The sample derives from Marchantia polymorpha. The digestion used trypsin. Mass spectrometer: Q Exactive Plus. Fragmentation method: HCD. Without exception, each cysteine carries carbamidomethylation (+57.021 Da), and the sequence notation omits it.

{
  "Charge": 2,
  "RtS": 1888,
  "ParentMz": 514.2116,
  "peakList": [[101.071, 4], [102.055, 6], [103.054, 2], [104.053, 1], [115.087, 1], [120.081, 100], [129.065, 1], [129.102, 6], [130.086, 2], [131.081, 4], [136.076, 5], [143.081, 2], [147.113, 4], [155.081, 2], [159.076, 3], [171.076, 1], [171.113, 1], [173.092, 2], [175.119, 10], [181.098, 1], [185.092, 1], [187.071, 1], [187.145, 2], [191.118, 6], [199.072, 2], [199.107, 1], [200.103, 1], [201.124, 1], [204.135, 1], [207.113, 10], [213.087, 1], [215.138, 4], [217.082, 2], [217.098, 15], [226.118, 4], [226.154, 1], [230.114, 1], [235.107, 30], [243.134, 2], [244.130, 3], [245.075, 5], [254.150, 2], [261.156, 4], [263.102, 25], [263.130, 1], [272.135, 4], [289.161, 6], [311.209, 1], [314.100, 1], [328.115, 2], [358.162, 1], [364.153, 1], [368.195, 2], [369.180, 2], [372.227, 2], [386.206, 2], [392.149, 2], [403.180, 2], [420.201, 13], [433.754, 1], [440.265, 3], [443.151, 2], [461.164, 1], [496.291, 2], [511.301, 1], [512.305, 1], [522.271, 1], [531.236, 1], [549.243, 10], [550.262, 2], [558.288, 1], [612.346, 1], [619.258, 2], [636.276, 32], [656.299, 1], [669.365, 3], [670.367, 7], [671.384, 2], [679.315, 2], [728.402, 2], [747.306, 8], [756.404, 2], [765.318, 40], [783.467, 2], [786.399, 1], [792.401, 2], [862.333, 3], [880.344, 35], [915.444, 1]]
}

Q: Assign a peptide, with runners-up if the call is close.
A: FDESEMNR (prob. 0.99)

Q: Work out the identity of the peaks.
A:
| m/z | ion |
|---|---|
| 175.12 | y_1 |
| 289.16 | y_2 |
| 420.20 | y_3 |
| 549.24 | y_4 |
| 636.28 | y_5 |
| 765.32 | y_6 |
| 880.34 | y_7 |
| 263.10 | b_2 |
| 272.14 | y_2-NH3 |
| 403.18 | y_3-NH3 |
| 531.24 | y_4-H2O |
| 747.31 | y_6-H2O |
| 862.33 | y_7-H2O |
| 461.16 | b_4-H2O |
| 235.11 | a_2 |
| 364.15 | a_3 |
| 199.07 | internal ES-H2O |
| 217.08 | internal ES |
| 245.08 | internal DE |
| 102.06 | immonium E |
| 104.05 | immonium M |
| 120.08 | immonium F |
Likely also present: AATLGTAPAPR, 2+, precursor 513.29. Ions: b_2 143.08, b_3 244.13, y_5 511.30, y_6 612.35, y_7 669.37